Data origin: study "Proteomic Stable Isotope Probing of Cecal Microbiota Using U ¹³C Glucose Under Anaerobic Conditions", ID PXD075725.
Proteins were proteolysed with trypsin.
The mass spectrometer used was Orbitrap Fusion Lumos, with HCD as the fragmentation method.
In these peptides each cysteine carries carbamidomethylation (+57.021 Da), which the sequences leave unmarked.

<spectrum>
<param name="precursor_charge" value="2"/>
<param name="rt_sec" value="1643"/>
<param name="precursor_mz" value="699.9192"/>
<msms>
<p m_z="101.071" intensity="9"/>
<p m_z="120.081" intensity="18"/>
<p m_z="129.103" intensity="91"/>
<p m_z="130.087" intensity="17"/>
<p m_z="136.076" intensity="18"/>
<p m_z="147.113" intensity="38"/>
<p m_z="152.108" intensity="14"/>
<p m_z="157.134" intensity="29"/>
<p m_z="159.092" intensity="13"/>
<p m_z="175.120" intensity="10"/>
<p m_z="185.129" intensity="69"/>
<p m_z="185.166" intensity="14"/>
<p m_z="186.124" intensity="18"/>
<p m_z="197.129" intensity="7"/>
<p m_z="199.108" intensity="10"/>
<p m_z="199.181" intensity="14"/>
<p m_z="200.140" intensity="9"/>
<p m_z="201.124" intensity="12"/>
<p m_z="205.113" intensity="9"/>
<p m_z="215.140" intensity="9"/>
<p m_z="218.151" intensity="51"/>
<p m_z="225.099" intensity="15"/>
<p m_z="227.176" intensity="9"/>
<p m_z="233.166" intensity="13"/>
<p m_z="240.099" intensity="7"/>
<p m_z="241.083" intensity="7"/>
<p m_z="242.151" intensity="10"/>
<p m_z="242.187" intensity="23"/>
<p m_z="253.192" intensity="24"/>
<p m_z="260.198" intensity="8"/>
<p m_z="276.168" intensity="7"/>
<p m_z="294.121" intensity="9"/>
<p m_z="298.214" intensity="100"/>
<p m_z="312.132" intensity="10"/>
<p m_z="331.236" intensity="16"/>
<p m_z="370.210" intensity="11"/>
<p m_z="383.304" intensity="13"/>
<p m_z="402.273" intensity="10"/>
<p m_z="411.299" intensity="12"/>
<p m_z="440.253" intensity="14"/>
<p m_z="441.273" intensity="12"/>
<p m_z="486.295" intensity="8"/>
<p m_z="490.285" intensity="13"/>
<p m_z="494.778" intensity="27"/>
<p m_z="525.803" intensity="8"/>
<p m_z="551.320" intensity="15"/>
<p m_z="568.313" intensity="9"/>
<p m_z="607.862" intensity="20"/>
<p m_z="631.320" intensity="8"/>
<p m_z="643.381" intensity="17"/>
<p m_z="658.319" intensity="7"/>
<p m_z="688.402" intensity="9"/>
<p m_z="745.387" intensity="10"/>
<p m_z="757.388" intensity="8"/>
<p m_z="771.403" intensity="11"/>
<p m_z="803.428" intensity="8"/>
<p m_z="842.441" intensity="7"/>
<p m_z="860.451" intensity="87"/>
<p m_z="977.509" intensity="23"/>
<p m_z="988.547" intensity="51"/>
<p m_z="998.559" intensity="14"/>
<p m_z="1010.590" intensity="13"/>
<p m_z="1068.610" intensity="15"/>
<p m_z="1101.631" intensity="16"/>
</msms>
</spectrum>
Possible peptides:
* IALLKGDNATAIAK (confidence 99%)
Molecular formula: C62H111N17O19
Theoretical neutral mass: 1397.8242 Da
Intensity explained: 70%
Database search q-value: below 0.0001
Measured neutral mass: 1397.824 Da
Identified fragments: b3 = 298.21; y1-H2O = 129.10; y9 = 860.45; b2 = 185.13; y10 = 988.55; y2 = 218.15; y1 = 147.11; a2 = 157.13; y10++ = 494.78; internal-LK = 242.19; y12++ = 607.86; internal-KG = 186.12; y1-NH3 = 130.09; y13++ = 643.38; y11 = 1101.63; y3 = 331.24; b11 = 1068.61; y11++ = 551.32; internal-LL-CO = 199.18; b9-NH3++ = 440.25; b10-H2O++ = 490.29; a4 = 383.30; y2-NH3 = 201.12; b4 = 411.30; y4 = 402.27; y2-H2O = 200.14; y7 = 688.40; internal-LL = 227.18; y5-NH3 = 486.30; b11-H2O++ = 525.80; y8 = 803.43; y9-H2O = 842.44